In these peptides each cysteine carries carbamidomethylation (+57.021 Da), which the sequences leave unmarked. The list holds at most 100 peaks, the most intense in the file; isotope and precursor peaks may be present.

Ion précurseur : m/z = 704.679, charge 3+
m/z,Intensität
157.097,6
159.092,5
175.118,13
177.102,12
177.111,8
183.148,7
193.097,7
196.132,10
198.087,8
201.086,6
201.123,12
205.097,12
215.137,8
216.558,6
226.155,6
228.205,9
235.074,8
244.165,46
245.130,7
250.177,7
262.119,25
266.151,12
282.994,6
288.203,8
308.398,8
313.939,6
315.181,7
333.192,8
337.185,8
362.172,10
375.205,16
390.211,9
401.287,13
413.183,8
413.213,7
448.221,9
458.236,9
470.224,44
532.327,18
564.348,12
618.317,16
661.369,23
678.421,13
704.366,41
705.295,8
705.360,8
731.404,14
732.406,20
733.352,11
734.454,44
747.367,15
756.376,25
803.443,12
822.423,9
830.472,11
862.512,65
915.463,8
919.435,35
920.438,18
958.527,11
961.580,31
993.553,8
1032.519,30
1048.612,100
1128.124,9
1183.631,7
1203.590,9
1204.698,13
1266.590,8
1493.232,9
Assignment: ITM[Oxidation]LSQGVSM[Oxidation]LYSFFMPK
Estimated confidence: 99%
Modified residues: oxidation on M3 and oxidation on M10; Molecular formula: C96H150N20O27S3; Matched intensity: 21%; Bond coverage: 9 of 17; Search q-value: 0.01; Taxon: Drosophila melanogaster; Precursor neutral mass: 2111.015 Da; Order not shown by the fragments: I1-T2, L4-G7, S9-M10, S13-F15, P17-K18
Fragment annotation: 215.14 -> b2; 226.16 -> y2-18; 244.17 -> y2; 362.17 -> b3; 375.21 -> y3; 747.37 -> b7; 756.38 -> y6; 915.46 -> b9-18; 919.44 -> y7; 920.44 -> y7 M+1; 1032.52 -> y8; 1266.59 -> y10
Looks chimeric with: QYPPISLLQLQVLIDTNR/3 at m/z 704.40, with 175.12 -> y1; 390.21 -> y3; 618.32 -> y5; 731.40 -> y6; 830.47 -> y7; 958.53 -> y8

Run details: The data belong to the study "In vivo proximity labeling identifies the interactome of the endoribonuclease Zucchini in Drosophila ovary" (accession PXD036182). In terms of species, the sample is from Drosophila melanogaster. TurboID proximity labeling in Drosophila ovaries was used to map the proximal proteome of the piRNA biogenesis endoribonuclease Zucchini (Zuc). Biotinylated peptides from ovaries expressing Zuc-TurboID were compared with a control TurboID construct, here a nuclear export signal (NES) TurboID. Sample conditions: material: ovary; extract: streptavidin-enriched biotinylated peptides. Digested with trypsin. These are HCD spectra acquired on Orbitrap Eclipse.